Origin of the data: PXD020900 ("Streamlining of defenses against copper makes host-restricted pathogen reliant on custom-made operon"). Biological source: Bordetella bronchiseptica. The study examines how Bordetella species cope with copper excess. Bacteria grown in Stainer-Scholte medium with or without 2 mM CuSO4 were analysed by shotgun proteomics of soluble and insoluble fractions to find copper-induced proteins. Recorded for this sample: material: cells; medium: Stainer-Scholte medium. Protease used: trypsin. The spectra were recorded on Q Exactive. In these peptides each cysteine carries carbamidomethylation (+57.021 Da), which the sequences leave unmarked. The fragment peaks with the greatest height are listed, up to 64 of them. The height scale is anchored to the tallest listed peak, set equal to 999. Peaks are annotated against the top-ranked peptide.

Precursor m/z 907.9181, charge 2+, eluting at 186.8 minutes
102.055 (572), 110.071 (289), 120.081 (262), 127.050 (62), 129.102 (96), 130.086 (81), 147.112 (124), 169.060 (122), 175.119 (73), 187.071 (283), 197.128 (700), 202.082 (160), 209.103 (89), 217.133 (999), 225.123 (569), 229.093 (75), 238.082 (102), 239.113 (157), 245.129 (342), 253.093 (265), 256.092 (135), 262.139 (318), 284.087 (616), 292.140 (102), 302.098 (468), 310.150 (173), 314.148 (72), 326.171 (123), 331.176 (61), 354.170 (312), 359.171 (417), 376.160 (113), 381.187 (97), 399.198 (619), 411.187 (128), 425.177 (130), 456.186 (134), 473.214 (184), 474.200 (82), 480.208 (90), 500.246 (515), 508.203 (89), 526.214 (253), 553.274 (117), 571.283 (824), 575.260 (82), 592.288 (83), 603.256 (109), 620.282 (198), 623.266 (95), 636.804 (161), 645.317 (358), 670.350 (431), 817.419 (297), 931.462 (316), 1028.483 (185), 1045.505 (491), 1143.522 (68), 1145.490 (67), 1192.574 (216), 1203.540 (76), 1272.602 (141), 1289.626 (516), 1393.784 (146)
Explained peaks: 147.112 = y1 | 262.139 = y2 | 399.198 = y3 | 500.246 = y4 | 571.283 = y5 | 670.350 = y6 | 817.419 = y7 | 931.462 = y8 | 1045.505 = y9 | 1192.574 = y10 | 1289.626 = y11 | 645.317 = y11 2+ | 225.123 = b2 | 354.170 = b3 | 411.187 = b4 | 526.214 = b5 | 623.266 = b6 | 1145.490 = b10 | 129.102 = y1-H2O | 130.086 = y1-NH3 | 381.187 = y3-H2O | 553.274 = y5-H2O | 1028.483 = y9-NH3 | 1272.602 = y11-NH3 | 636.804 = y11-NH3 2+ | 508.203 = b5-H2O | 197.128 = a2 | 326.171 = a3 | 169.060 = internal EG-H2O | 187.071 = internal EG | 217.133 = internal PF-CO | 229.093 = internal NN | 239.113 = internal TH | 245.129 = internal PF | 253.093 = internal HD | 284.087 = internal EGD-H2O | 292.140 = internal ATH-H2O | 302.098 = internal EGD | 310.150 = internal ATH | 359.171 = internal PFN | 376.160 = internal FNN | 425.177 = internal ATHD | 473.214 = internal PFNN | 474.200 = internal DPFN | 620.282 = internal PFNNF | 102.055 = imm. E | 110.071 = imm. H | 120.081 = imm. F
Hits:
1. [Gln->pyro-Glu]-QLEGDPFNNFVATHDK, 99%
Modified residues: cyclisation to pyroglutamate on the N-terminus; Chemical formula: C81H115N21O27; Mass error: -3.0 ppm; Share of listed intensity explained: 90%; Bonds covered: 14 of 15; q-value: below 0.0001; Protein: 30S ribosomal protein S1 (rpsA, A0ABR4RBB5); Residues: 445-460; Species: Bordetella bronchiseptica; Measured neutral mass: 1813.822 Da; Residues the ladder does not order: Q1-L2